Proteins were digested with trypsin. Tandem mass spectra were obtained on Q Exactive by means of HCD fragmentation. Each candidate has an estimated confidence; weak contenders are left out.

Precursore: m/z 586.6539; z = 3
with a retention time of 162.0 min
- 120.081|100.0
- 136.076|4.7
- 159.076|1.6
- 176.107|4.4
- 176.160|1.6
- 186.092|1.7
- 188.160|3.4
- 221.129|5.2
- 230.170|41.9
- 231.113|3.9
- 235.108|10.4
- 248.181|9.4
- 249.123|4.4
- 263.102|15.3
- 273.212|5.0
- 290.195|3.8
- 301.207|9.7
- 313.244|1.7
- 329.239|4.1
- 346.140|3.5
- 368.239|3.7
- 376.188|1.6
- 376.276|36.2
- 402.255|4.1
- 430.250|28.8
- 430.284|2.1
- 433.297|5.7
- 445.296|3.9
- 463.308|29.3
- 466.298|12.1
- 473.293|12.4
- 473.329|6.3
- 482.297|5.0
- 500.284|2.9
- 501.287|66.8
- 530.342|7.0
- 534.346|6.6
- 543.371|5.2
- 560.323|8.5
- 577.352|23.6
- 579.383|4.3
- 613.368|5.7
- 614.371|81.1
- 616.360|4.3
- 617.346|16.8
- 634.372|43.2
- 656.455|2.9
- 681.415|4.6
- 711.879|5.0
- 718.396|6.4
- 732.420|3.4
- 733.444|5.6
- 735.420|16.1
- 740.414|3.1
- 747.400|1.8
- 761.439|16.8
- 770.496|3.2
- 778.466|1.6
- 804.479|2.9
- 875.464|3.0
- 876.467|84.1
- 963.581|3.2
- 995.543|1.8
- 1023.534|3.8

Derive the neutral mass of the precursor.
Neutral mass: 1756.940 Da; formula: (m/z − 1.00728) × 3.

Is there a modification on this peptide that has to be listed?
Yes, this peptide has a TMT 6/10/11-plex tag on the N-terminus and a TMT 6/10/11-plex tag on K12.

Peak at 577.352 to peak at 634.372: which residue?
The spacing comes out at 57.020. That corresponds to glycine (G), residue mass 57.021.

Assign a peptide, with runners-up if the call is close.
(+229.16)-AEALFDFTGNSK(+229.16)
Match probability: 0.99
Other possibilities: none in contention

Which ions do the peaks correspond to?
y1 at 376.276, y2 at 463.308, y3 at 577.352, y4 at 634.372, y5 at 735.420, b1 at 301.207, b2 at 430.250, b3 at 501.287, b4 at 614.371, b5 at 761.439, b6 at 876.467, b7 at 1023.534, y2-H2O at 445.296, y3-NH3 at 560.323, y4-H2O at 616.360, y4-NH3 at 617.346, y5-NH3 at 718.396, a1 at 273.212, a2 at 402.255, a3 at 473.293, a5 at 733.444, a7 at 995.543, int. TG at 159.076, int. FT-CO at 221.129, int. FT-H2O at 231.113, int. FD-CO at 235.108, int. FT at 249.123, int. FD at 263.102, int. LFD at 376.188, imm F at 120.081, tag ion at 230.170